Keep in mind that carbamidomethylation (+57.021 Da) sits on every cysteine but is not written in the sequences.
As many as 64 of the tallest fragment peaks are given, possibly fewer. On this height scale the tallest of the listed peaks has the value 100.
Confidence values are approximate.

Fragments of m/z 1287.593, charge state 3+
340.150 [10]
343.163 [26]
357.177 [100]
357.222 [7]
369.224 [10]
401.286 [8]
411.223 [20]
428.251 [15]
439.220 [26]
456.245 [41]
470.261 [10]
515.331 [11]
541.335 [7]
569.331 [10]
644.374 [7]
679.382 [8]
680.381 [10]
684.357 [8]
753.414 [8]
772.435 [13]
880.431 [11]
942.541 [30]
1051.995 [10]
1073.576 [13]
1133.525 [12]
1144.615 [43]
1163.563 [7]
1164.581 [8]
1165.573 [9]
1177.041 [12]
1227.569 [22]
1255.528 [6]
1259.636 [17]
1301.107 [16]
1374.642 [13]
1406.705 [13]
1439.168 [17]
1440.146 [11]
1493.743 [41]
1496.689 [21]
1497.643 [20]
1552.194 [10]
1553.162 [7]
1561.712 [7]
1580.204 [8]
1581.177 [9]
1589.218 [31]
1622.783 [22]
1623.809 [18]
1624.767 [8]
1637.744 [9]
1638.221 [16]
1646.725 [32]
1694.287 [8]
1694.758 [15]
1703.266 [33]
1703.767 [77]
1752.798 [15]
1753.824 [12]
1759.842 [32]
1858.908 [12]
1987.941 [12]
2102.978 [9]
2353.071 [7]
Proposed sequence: LNEVLDGQDEFFTSYDEVHESFDAMGLQENLLR (0.99)
Modified residues: none
Intensity explained: 82%
Bonds covered: 26 of 32
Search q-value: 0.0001
Residues whose order the peaks leave open: L1-E3, G7-Q8, G26-L27, L31-R33
Assigned peaks:
340.150 [10] b3-NH3
343.163 [26] int(NEV)
357.177 [100] b3
357.222 [7] unknown
369.224 [10] unknown
401.286 [8] y3
411.223 [20] unknown
428.251 [15] a4
439.220 [26] b4-NH3
456.245 [41] b4
470.261 [10] int(ENLL)
515.331 [11] y4
541.335 [7] a5
569.331 [10] b5
644.374 [7] y5
679.382 [8] unknown
680.381 [10] unknown
684.357 [8] b6
753.414 [8] unknown
772.435 [13] y6
880.431 [11] y15(2+)
942.541 [30] y8
1051.995 [10] y18(2+)
1073.576 [13] y9
1133.525 [12] y19(2+)
1144.615 [43] y10
1163.563 [7] unknown
1164.581 [8] unknown
1165.573 [9] unknown
1177.041 [12] y20(2+)
1227.569 [22] y21(2+)
1255.528 [6] unknown
1259.636 [17] y11
1301.107 [16] y22(2+)
1374.642 [13] y23(2+)
1406.705 [13] y12
1439.168 [17] y24(2+)
1440.146 [11] unknown
1493.743 [41] y13
1496.689 [21] y25(2+)
1497.643 [20] unknown
1552.194 [10] y26-NH3(2+)
1553.162 [7] unknown
1561.712 [7] unknown
1580.204 [8] y27-H2O(2+)
1581.177 [9] unknown
1589.218 [31] y27(2+)
1622.783 [22] y14
1623.809 [18] unknown
1624.767 [8] unknown
1637.744 [9] unknown
1638.221 [16] y28-NH3(2+)
1646.725 [32] y28(2+)
1694.287 [8] unknown
1694.758 [15] y29-NH3(2+)
1703.266 [33] y29(2+)
1703.767 [77] y29(2+)+i
1752.798 [15] y30(2+)
1753.824 [12] unknown
1759.842 [32] y15
1858.908 [12] y16
1987.941 [12] y17
2102.978 [9] y18
2353.071 [7] y20

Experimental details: The sample derives from Arabidopsis thaliana. The digesting enzyme was trypsin. Instrument used: Q Exactive.